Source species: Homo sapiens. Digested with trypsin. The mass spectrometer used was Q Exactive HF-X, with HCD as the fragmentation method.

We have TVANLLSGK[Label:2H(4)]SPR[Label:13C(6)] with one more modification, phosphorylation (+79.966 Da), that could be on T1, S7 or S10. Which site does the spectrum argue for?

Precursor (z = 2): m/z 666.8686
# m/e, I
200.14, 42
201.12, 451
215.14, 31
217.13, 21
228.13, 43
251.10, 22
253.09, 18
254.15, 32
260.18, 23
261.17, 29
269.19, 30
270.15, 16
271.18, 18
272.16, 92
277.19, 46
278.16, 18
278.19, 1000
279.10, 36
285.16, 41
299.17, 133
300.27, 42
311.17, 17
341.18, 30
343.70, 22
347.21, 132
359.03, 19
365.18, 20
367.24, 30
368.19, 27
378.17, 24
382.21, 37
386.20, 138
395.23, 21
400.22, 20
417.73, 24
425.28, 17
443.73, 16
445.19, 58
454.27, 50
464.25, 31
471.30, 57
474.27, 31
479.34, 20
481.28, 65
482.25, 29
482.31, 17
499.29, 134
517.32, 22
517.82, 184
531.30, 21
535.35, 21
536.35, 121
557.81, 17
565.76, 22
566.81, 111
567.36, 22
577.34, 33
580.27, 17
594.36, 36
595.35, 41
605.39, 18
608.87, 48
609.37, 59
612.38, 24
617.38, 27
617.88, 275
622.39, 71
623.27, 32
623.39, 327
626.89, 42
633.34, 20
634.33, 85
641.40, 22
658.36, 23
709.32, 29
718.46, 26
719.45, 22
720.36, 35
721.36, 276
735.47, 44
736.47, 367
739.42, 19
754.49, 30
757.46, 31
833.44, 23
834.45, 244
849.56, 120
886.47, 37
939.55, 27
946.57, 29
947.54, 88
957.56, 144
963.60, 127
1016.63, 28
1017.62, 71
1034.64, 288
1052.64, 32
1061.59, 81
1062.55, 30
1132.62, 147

Modification site S10, peptide TVANLLSGK[Label:2H(4)]S[Phospho]PR[Label:13C(6)]. There is a fit between y3 at 445.19 and y5 at 634.33 and S10, and none between y3 at 445.19 and y5 at 634.33 and S7. The assignment to S10 agrees with b2 at 201.12, y6 at 721.36 and y7 at 834.45, while the assignment to T1 does not.

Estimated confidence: confident, 99%
Peak assignments:
200.14 internal NL-28
201.12 b2
228.13 internal NL
254.15 b3-18
260.18 y2-18
261.17 y2-17
272.16 b3
278.19 y2
285.16 internal VAN
299.17 internal ANL
347.21 y3-98
368.19 b4-18
386.20 b4
417.73 y7^2
425.28 y8-98^2
445.19 y3
471.30 a5
474.27 y8^2
479.34 y4-98
481.28 b5-18
482.25 b5-17
482.31 y9-98^2
499.29 b5
517.82 y10-98^2
531.30 y9^2
536.35 y5-98
557.81 y10-18^2
566.81 y10^2
567.36 y11-98^2
594.36 b6-18
595.35 b6-17
612.38 b6
617.88 precursor-98^2
623.39 y6-98
634.33 y5
658.36 precursor-17^2
721.36 y6
736.47 y7-98
834.45 y7
849.56 y8-98
947.54 y8
957.56 b10-98
963.60 y9-98
1034.64 y10-98
1061.59 y9
1132.62 y10